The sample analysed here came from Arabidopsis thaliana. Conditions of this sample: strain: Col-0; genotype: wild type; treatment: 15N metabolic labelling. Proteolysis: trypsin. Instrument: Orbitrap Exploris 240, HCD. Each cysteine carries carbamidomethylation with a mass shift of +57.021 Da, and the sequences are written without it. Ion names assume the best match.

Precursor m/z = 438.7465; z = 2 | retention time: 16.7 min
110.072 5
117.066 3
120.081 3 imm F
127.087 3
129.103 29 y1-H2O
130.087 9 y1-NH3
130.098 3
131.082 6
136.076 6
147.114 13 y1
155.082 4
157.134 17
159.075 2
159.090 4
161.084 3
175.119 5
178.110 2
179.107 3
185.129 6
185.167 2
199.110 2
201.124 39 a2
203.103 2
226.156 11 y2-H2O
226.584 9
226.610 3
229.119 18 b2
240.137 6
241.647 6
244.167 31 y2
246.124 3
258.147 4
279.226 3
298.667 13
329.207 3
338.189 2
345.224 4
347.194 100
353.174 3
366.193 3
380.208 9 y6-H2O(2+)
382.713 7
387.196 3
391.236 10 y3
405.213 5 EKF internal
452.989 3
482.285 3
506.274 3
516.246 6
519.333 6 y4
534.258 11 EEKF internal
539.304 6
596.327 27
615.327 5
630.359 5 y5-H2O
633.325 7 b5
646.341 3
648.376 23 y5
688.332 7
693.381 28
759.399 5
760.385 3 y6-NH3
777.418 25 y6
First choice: VEEKFPK 0.99
PTMs: none
Explained intensity: 43%
Cleavages seen: 6 of 6
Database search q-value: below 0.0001
Observed mass: 875.478 Da